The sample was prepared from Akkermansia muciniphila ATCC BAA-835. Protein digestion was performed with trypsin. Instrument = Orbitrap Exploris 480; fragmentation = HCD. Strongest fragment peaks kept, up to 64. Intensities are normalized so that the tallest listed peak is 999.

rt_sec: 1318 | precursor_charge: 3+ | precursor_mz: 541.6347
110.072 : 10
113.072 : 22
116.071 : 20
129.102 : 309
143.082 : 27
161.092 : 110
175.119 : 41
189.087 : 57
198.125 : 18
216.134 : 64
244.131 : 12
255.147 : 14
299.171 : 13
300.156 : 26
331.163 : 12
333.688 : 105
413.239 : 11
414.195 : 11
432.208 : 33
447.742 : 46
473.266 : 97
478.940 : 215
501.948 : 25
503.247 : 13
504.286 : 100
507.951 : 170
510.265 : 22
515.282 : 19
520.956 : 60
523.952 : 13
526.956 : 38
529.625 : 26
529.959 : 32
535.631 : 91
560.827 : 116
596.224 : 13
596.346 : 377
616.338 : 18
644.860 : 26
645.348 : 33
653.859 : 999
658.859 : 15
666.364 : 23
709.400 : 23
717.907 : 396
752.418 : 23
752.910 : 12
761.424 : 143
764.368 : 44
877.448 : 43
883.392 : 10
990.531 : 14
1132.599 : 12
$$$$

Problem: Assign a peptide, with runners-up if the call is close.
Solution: TSKDALILDRYATR, 99%

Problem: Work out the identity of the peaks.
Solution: 161.092 a2 | 175.119 y1 | 189.087 b2 | 198.125 internal SK-H2O | 216.134 internal SK | 244.131 internal KD | 299.171 b3-H2O | 300.156 b3-NH3 | 331.163 internal SKD | 333.688 y5++ | 413.239 b8-NH3++ | 414.195 b4-H2O | 432.208 b4 | 447.742 y7++ | 478.940 y12+++ | 503.247 b5 | 504.286 y8++ | 507.951 y13+++ | 510.265 y4 | 535.631 p-H2O+++ | 560.827 y9++ | 596.346 y10++ | 644.860 y11-H2O++ | 645.348 y11-NH3++ | 653.859 y11++ | 666.364 y5 | 709.400 y12-NH3++ | 717.907 y12++ | 752.418 y13-H2O++ | 752.910 y13-NH3++ | 761.424 y13++ | 764.368 y6-NH3 | 877.448 y7-NH3 | 990.531 y8-NH3